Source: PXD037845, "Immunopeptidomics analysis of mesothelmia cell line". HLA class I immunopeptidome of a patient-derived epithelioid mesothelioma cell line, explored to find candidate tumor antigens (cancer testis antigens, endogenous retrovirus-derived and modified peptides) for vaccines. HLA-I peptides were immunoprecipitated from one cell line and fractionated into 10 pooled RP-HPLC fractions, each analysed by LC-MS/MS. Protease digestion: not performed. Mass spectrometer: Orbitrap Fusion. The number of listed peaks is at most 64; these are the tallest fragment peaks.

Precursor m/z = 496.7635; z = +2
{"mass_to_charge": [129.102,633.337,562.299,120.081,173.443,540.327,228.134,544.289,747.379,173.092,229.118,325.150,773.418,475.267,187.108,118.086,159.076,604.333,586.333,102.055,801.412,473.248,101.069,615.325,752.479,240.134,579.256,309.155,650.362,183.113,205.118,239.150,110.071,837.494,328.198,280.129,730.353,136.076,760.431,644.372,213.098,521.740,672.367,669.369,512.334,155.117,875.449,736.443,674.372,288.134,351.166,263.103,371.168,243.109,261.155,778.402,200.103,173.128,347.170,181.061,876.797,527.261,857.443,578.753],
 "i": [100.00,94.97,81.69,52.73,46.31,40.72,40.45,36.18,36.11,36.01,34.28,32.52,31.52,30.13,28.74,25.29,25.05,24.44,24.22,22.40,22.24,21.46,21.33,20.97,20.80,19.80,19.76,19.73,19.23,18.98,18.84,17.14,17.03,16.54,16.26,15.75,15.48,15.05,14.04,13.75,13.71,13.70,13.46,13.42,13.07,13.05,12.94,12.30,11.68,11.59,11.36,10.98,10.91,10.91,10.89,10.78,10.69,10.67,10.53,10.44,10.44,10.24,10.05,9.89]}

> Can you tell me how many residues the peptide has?
The peptide has 9 residues.

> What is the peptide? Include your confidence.
KQAFSANQV
Estimated probability: 0.99
Next best: none in contention

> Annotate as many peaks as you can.
ion	m/z
b6	633.34
b5	562.30
immonium F	120.08
y2-H2O	228.13
b5-H2O	544.29
b7	747.38
y2-NH3	229.12
b4	475.27
y1	118.09
b6-H2O	615.33
b2-NH3	240.13
b2-H2O	239.15
b3	328.20
b7-NH3	730.35
int. QAF	347.17